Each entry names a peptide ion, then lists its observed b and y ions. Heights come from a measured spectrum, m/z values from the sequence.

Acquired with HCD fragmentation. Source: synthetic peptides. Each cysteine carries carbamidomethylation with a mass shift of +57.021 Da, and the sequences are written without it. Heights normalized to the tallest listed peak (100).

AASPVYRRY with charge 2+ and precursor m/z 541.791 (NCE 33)
- 940.500 [10] y7
- 853.468 [20] y6
- 756.415 [3] y5
- 745.399 [10] b7
- 657.347 [5] y4
- 506.272 [32] y8^2
- 494.283 [5] y3
- 470.754 [69] y7^2
- 451.254 [52] b8^2
- 427.238 [82] y6^2
- 426.235 [6] b5
- 378.711 [2] y5^2
- 338.182 [17] y2
- 329.177 [4] y4^2
- 327.166 [5] b4
- 230.114 [38] b3
- 182.081 [30] y1
- 143.081 [100] b2

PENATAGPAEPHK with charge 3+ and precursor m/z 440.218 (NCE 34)
- 806.416 [15] y8
- 735.378 [33] y7
- 678.357 [50] y6
- 641.289 [20] b7
- 581.304 [62] y5
- 513.230 [19] b5
- 510.267 [11] y4
- 412.183 [36] b4
- 381.224 [100] y3
- 368.193 [33] y7^2
- 341.146 [37] b3
- 339.682 [74] y6^2
- 284.172 [22] y2
- 227.103 [22] b2
- 191.116 [3] y3^2
- 147.113 [21] y1

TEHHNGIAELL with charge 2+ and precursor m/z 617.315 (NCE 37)
- 989.444 [100] b9
- 860.401 [81] b8
- 789.364 [81] b7
- 676.280 [95] b6
- 619.258 [30] b5
- 615.371 [4] y6
- 505.215 [35] b4
- 495.225 [40] b9^2
- 430.704 [82] b8^2
- 395.186 [66] b7^2
- 368.156 [34] b3
- 338.644 [63] b6^2
- 245.186 [62] y2
- 231.098 [8] b2
- 132.102 [49] y1

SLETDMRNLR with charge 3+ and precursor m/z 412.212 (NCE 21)
- 574.298 [6] y9^2
- 517.756 [100] y8^2
- 453.235 [12] y7^2
- 402.711 [1] y6^2
- 345.197 [14] y5^2
- 330.166 [1] b3
- 201.123 [10] b2
- 175.119 [2] y1

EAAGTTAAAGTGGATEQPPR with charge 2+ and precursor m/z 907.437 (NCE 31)
- 1542.751 [3] y17
- 1485.729 [5] y16
- 1384.682 [26] y15
- 1283.634 [35] y14
- 1212.597 [70] y13
- 1141.560 [74] y12
- 1070.522 [100] y11
- 1013.501 [21] y10
- 912.453 [41] y9
- 855.432 [14] y8
- 798.410 [8] y7
- 744.352 [5] b9
- 727.373 [10] y6
- 673.315 [10] b8
- 626.326 [6] y5
- 602.278 [8] b7
- 531.241 [5] b6
- 497.283 [16] y4
- 430.193 [5] b5
- 369.224 [67] y3
- 329.146 [3] b4
- 272.172 [5] y2
- 272.124 [5] b3
- 201.087 [6] b2
- 175.119 [6] y1

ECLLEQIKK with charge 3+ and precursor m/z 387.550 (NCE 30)
- 758.477 [49] y6
- 645.393 [100] y5
- 516.350 [33] y4
- 436.284 [27] y7^2
- 403.165 [7] b3
- 388.292 [21] y3
- 379.742 [71] y6^2
- 323.200 [10] y5^2
- 290.081 [12] b2
- 275.208 [37] y2
- 258.679 [3] y4^2
- 194.650 [1] y3^2
- 147.113 [28] y1

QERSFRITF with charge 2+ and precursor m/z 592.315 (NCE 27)
- 770.420 [17] y6
- 683.388 [13] y5
- 528.285 [26] y8^2
- 509.775 [100] b8^2
- 463.764 [99] y7^2
- 459.251 [20] b7^2
- 402.709 [93] b6^2
- 267.134 [62] y2
- 166.086 [81] y1